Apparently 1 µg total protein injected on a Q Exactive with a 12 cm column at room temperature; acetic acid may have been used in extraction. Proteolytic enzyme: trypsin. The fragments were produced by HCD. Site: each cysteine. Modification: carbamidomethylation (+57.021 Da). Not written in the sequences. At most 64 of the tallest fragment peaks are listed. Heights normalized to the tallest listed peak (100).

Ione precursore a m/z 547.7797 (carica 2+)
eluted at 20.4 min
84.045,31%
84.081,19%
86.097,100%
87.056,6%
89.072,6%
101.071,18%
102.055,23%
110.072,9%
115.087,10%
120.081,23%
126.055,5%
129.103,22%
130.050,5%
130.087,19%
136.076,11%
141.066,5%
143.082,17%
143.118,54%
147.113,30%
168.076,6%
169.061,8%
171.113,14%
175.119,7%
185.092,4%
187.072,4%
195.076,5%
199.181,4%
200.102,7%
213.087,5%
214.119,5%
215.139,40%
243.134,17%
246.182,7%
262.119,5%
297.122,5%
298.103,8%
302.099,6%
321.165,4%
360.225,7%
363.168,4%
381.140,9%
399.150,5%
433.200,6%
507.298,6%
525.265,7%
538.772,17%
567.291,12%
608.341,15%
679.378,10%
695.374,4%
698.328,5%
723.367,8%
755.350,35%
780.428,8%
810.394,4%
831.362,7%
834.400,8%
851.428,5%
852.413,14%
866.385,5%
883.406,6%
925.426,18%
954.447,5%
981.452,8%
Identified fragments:
  147.113 y1 +K
  246.182 y2 +V
  360.225 y3 +N
  507.298 y4 +F
  608.341 y5 +T
  679.378 y6 +A
  780.428 y7 +T
  129.103 y1-H2O
  130.087 y1-NH3
  168.076 b2-H2O
  169.061 b2-NH3
  297.122 b3-H2O
  298.103 b3-NH3
  399.150 b4-NH3
  831.362 b8-H2O
  101.071 a1
  538.772 prec-H2O^2
  363.168 int. TFN
  84.045 immonium E-H2O
  84.081 immonium K-NH3
  87.056 immonium N
  102.055 immonium E
  120.081 immonium F
Top candidate: QGETATFNVK
Confidence: 99%
Elemental formula: C47H75N13O17 | Monoisotopic mass: 1093.5404 Da | Mass error: +4.1 ppm | Intensity explained: 37% | Bond coverage: 7 of 9 | Neutral mass: 1093.545 Da | Residues the ladder does not order: Q1-E3